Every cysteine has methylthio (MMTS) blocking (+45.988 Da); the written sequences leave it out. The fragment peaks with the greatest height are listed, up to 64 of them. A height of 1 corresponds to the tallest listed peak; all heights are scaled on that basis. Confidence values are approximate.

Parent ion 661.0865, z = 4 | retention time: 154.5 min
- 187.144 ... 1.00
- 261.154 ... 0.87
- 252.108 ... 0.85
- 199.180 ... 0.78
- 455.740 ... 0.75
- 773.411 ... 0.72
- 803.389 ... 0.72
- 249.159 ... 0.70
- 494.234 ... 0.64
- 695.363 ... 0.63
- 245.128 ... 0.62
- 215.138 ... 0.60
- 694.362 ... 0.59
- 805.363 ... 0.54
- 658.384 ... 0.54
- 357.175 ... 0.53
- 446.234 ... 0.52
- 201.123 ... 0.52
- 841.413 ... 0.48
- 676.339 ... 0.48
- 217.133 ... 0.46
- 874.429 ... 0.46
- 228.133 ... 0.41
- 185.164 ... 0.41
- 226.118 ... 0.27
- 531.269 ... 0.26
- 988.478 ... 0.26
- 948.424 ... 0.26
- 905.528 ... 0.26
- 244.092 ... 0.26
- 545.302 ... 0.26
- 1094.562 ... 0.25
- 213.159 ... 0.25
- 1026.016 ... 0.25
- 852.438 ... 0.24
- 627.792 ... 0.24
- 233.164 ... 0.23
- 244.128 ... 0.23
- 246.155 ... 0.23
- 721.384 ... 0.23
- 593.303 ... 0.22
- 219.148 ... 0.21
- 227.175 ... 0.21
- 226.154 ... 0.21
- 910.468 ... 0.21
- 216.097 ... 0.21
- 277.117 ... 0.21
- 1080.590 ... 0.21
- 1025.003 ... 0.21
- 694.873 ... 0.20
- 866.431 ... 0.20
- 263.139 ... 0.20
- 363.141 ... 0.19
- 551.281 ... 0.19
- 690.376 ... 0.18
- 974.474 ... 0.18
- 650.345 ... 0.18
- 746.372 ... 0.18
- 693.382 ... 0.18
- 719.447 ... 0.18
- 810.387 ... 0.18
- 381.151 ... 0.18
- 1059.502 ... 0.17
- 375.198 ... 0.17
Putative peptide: HNEIVTFFHELGHGIHDLVGQNK, probability 99%
Modifications: none; Elemental formula: C119H177N35O34; Monoisotopic mass: 2640.3197 Da; Error: -1.1 ppm; Explained intensity: 37%; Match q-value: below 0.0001; Protein: Saccharolysin (PRD1, P25375); Species: Saccharomyces cerevisiae; Order taken from the database: H1-N2, T6-F7, H9-E10, L11-H13, G14-I15, G20-Q21, N22-K23
Marked peaks: [(244.128, "y2-17"), (252.108, "b2"), (261.154, "y2"), (357.175, "int NEI"), (363.141, "b3-18"), (381.151, "b3"), (446.234, "y4"), (455.740, "y8^2"), (494.234, "b4"), (545.302, "y5"), (593.303, "b5"), (627.792, "b10^2"), (658.384, "y6"), (676.339, "b6-18"), (773.411, "y7"), (841.413, "b7"), (866.431, "b15^2"), (910.468, "y8"), (988.478, "b8"), (1025.003, "y18^2"), (1080.590, "y10")]

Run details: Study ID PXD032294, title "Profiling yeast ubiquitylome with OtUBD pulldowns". The sample originates from Saccharomyces cerevisiae. Experimental condition: material: whole cell lysate, affinity pulldown eluate; medium: YPD; time: mid-exponential phase. Cleaved with trypsin. Instrument | Q Exactive.